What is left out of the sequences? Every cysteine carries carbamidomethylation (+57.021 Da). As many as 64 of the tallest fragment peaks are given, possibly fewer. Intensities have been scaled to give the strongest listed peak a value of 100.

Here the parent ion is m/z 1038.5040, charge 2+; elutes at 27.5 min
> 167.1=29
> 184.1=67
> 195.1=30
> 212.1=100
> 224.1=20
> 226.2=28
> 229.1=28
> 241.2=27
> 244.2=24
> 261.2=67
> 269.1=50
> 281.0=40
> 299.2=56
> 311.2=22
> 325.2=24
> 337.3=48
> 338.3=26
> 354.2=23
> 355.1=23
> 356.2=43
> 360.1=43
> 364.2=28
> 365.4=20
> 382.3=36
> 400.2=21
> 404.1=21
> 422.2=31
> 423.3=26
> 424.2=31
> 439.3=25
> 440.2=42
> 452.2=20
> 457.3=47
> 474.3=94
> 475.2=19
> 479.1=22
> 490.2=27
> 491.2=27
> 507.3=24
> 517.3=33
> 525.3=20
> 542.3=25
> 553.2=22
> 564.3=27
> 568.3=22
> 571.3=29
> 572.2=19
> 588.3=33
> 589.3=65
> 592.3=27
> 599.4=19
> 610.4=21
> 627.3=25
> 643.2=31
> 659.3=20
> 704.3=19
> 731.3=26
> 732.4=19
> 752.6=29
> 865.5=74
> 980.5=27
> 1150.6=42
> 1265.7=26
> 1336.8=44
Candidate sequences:
1) LGPNSTGIADLGNNYNN[Deamidated]VNK: 40%
2) LGPNSTGIADLGNNYN[Deamidated]NVNK: 35%
3) LGPNSTGIADLGN[Deamidated]NYNNVNK: 25%
These differ only in where the modification sits.
Precursor neutral mass: 2074.993 Da
Ion assignments for the first candidate: y(2)-NH3 244.2, y(2) 261.2, a(4) 354.2, y(3) 360.1, b(4)-H2O 364.2, b(4) 382.3, b(5)-NH3 452.2, y(4)-H2O 457.3, a(6) 542.3, b(6)-NH3 553.2, y(5)-H2O 571.3, y(5) 589.3, a(7) 599.4, b(7)-NH3 610.4, b(7) 627.3, y(8) 980.5, y(10) 1150.6, y(11) 1265.7, y(12) 1336.8

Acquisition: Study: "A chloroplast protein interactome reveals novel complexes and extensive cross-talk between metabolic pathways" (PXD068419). The sample was taken from Chlamydomonas reinhardtii. Sample conditions: material: cells; genotype: expressing Venus-3xFLAG-tagged chloroplast protein; treatment: anti-FLAG affinity purification; medium: TP medium, air bubbling, 150 umol photons m-2 s-1 light; extract: FLAG pull-down eluate, in-gel tryptic digest. Digestion: trypsin. Which instrument? Orbitrap Fusion Lumos. Low-resolution MS/MS; allow 0.5 m/z on fragment masses.